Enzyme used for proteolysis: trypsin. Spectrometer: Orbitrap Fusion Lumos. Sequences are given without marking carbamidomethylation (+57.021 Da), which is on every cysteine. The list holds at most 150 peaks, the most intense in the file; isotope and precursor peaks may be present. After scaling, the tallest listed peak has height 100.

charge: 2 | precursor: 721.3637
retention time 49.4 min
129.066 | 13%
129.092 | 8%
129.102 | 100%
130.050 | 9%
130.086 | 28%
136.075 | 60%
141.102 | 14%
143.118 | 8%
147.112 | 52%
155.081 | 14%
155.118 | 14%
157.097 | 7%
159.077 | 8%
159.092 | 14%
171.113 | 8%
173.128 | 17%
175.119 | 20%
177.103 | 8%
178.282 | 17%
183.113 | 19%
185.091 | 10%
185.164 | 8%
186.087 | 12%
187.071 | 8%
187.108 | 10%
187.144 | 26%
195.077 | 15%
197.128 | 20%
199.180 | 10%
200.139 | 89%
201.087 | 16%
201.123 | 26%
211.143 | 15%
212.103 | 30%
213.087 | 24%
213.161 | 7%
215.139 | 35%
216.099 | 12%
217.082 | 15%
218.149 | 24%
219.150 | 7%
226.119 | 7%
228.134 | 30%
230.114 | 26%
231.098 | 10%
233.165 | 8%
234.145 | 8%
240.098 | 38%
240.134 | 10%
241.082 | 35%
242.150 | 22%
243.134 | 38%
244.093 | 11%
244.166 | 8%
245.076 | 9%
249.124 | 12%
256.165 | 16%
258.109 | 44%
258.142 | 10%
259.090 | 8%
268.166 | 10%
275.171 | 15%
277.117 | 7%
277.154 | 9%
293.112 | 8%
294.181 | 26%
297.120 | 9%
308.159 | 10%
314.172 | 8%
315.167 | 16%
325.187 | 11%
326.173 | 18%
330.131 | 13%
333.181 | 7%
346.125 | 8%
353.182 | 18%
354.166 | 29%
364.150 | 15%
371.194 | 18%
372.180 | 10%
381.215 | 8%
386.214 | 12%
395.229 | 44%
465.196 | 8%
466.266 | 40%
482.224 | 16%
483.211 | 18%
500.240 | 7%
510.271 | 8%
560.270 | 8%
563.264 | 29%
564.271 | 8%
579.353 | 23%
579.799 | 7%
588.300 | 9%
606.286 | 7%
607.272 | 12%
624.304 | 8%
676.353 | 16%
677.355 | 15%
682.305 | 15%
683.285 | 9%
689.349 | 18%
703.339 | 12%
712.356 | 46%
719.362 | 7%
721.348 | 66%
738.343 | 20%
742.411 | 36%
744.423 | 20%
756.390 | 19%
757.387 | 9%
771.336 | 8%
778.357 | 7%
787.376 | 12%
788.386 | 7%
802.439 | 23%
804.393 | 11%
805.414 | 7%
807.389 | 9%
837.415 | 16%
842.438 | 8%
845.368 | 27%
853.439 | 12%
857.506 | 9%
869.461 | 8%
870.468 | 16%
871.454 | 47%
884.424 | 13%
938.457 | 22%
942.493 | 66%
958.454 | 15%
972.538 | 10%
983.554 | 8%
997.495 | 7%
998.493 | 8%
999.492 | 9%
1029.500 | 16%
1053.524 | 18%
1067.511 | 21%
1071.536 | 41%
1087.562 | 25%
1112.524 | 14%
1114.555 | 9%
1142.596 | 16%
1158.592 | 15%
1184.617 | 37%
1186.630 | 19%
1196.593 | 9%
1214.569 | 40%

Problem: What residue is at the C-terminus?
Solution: The residue is lysine (K).

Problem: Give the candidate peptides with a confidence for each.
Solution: {"QELEAEYLATFK": "99%"}

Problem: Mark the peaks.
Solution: 147.112 y1; 294.181 y2; 395.229 y3; 466.266 y4; 579.353 y5; 742.411 y6; 871.454 y7; 942.493 y8; 1071.536 y9; 1184.617 y10; 258.109 b2; 371.194 b3; 500.240 b4; 129.102 y1-H2O; 130.086 y1-NH3; 277.154 y2-NH3; 853.439 y7-H2O; 1053.524 y9-H2O; 240.098 b2-H2O; 241.082 b2-NH3; 353.182 b3-H2O; 354.166 b3-NH3; 482.224 b4-H2O; 483.211 b4-NH3; 682.305 b6-H2O; 683.285 b6-NH3; 845.368 b7-H2O; 958.454 b8-H2O; 230.114 a2; 712.356 precursor-H2O(2+); 314.172 internal-LEA; 330.131 internal-EAE; 364.150 internal-AEY; 136.075 imm. Y

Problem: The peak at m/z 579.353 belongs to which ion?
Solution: The ion observed at m/z 579.353 is y5. It represents the last 5 residues (LATFK), charge 1+.

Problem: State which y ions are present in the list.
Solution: y1, y2, y3, y4, y5, y6, y7, y8, y9 and y10.

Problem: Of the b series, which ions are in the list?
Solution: b2, b3 and b4.